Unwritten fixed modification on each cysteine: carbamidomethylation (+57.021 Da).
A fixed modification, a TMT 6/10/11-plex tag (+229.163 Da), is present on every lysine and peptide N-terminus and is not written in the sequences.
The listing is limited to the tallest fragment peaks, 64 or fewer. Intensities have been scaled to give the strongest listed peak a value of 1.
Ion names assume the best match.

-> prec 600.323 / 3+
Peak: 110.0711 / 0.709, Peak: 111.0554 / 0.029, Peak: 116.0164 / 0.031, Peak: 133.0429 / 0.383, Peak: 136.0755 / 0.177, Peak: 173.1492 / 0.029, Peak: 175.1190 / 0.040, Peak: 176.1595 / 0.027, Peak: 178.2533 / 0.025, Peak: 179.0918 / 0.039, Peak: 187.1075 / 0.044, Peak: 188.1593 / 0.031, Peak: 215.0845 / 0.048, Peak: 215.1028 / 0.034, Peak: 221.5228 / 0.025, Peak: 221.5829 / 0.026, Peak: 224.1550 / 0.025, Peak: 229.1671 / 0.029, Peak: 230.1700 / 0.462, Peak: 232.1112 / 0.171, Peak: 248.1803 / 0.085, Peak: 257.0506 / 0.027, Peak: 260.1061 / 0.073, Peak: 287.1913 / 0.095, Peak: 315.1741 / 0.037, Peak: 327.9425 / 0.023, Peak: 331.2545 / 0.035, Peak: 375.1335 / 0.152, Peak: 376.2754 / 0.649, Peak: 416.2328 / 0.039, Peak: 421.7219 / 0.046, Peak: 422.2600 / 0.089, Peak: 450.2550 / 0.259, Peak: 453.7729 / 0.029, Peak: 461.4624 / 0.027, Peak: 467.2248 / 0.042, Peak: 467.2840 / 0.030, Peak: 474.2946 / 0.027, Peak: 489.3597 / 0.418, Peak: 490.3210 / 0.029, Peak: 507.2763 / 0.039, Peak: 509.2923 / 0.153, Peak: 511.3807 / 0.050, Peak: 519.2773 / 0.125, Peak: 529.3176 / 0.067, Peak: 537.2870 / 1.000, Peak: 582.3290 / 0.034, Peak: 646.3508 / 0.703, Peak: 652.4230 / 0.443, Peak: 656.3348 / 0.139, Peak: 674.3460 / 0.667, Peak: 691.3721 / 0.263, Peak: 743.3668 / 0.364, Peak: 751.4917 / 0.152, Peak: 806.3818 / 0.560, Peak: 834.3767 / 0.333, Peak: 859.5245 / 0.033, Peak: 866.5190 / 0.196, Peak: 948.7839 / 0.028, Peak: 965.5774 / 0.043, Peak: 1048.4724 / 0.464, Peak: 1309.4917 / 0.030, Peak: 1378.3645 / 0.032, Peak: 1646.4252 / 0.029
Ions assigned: 110.0711 is imm(H) | 133.0429 is imm(C(cam)) | 136.0755 is imm(Y) | 187.1075 is int(VD-28) | 215.1028 is int(VD) | 230.1700 is cleaved tag | 232.1112 is int(CV-28) | 260.1061 is int(CV) | 287.1913 is b(1) | 375.1335 is int(CVD) | 376.2754 is y(1) | 422.2600 is a(2) | 450.2550 is b(2) | 467.2248 is b(6)^2 | 474.2946 is y(6)-18^2 | 489.3597 is y(2) | 509.2923 is a(3) | 519.2773 is b(3)-18 | 537.2870 is b(3) | 646.3508 is a(4) | 652.4230 is y(3) | 656.3348 is b(4)-18 | 674.3460 is b(4) | 751.4917 is y(4) | 806.3818 is a(5) | 834.3767 is b(5) | 866.5190 is y(5) | 1048.4724 is b(7)
Proposed sequence: GYSHCVDVYIK
Assignment confidence: 0.99
PTMs: only the fixed ones
Chemical formula: C76[13C]8H129N17[15N]2O22S
Share of listed intensity explained: 83%
Cleavages seen: 10 of 10
Species: Homo sapiens

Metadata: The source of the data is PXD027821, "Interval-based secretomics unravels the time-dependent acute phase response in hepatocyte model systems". Taxonomy: Homo sapiens. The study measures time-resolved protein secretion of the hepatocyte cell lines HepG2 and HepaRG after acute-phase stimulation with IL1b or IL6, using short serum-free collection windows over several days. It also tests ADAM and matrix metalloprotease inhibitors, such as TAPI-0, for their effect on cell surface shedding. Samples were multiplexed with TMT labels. The sample: material: secretome (cell culture supernatant). Proteins were proteolysed with trypsin. For these measurements the instrument was Q Exactive.